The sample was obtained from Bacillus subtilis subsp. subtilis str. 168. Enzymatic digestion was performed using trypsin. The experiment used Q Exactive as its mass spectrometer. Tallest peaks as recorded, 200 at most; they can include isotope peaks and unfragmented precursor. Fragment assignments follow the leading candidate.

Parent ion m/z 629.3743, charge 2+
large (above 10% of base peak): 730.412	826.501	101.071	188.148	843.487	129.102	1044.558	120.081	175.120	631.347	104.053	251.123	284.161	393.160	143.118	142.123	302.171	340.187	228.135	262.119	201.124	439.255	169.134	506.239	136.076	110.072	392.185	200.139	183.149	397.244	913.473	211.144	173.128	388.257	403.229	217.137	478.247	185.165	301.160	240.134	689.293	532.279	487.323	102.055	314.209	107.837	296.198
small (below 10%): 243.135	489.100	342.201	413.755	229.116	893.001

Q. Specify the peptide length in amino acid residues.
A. The peptide is 11 residues long.

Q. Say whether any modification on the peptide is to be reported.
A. Nope.

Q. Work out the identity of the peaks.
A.
y6 730.41
y7 843.49
y1 175.12
y5 631.35
b3-H2O 284.16
b3 302.17
b4-H2O 397.24
y3 403.23
y4 532.28
imm(E) 102.06
internal LSL 314.21
internal LSL-H2O 296.20
internal VEL 342.20

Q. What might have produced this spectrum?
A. {"TLSLLVVELDR": "99%"}

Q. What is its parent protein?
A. Small ribosomal subunit protein bS1 homolog (ypfD, P38494), residues 147 to 157.

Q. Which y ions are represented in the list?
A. y1, y3, y4, y5, y6 and y7.

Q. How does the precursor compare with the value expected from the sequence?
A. theoretical_mz=629.3743; error=0.0 ppm.